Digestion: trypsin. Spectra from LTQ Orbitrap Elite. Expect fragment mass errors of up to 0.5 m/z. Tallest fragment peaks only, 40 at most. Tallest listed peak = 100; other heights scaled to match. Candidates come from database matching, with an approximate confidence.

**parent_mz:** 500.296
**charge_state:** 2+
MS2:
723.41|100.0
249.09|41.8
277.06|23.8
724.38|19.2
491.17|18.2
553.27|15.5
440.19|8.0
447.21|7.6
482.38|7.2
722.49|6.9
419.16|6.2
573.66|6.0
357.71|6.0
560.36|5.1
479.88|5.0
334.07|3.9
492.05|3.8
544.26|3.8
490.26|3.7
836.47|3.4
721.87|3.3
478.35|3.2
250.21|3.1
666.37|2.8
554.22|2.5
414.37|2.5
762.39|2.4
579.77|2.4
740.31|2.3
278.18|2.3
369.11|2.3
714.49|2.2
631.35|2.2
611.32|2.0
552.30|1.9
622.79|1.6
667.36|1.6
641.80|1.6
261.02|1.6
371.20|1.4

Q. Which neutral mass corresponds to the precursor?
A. Computed: 998.577 Da. Method: (m/z − 1.00728) × 2.

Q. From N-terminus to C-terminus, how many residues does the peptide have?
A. A total of 9 residues.

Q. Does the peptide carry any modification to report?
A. Yes, this peptide carries a SILAC label on K9.

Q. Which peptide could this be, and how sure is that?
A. YLGLLAMSK[Label:2H(4)]
How sure: 99%
Alternative assignments: none close

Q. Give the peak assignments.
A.
m/z 249.09: a2
m/z 277.06: b2
m/z 334.07: b3
m/z 369.11: y3
m/z 440.19: y4
m/z 447.21: b4
m/z 491.17: prec-H2O++
m/z 553.27: y5
m/z 554.22: y5 isotope
m/z 560.36: b5
m/z 631.35: b6
m/z 666.37: y6
m/z 723.41: y7
m/z 724.38: y7 isotope
m/z 762.39: b7
m/z 836.47: y8

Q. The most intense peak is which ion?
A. m/z 723.41 represents y7, namely the last 7 residues (GLLAMSK), charge 1+.

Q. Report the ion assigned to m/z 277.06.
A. m/z 277.06 = b2; the first 2 residues (YL), charge 1+.